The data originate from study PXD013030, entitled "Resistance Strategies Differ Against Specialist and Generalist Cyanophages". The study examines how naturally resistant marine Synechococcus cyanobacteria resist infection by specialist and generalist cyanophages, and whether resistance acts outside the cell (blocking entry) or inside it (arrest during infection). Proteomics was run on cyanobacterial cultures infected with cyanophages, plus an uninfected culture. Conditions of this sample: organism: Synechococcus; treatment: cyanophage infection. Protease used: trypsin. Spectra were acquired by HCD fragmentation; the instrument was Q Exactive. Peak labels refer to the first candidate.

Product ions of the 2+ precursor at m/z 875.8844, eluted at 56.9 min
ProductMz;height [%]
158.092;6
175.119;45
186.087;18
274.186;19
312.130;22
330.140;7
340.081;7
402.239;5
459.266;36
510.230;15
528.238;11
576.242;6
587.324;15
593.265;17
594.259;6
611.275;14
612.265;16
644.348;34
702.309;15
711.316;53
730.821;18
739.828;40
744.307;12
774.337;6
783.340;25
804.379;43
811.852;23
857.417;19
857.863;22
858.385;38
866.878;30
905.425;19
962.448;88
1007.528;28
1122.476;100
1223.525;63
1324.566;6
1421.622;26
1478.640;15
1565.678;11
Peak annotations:
mz,ion
158.092,a2
175.119,y1
186.087,b2
274.186,y2
312.130,b4-H2O
330.140,b4
459.266,y4
510.230,b6-H2O
528.238,b6
587.324,y6
611.275,b7-H2O
612.265,y12++
644.348,y7
702.309,y14-H2O++
711.316,y14++
730.821,y15-H2O++
739.828,y15++
774.337,y16-H2O++
783.340,y16++
804.379,y8
811.852,y17++
866.878,precursor-H2O++
905.425,y9
962.448,y10
1122.476,y11
1223.525,y12
1324.566,y13
1421.622,y14
1478.640,y15
1565.678,y16
First choice: (cam)-AGSGPTTC(cam)GTC(cam)GGAGQVR
Reliability: 65%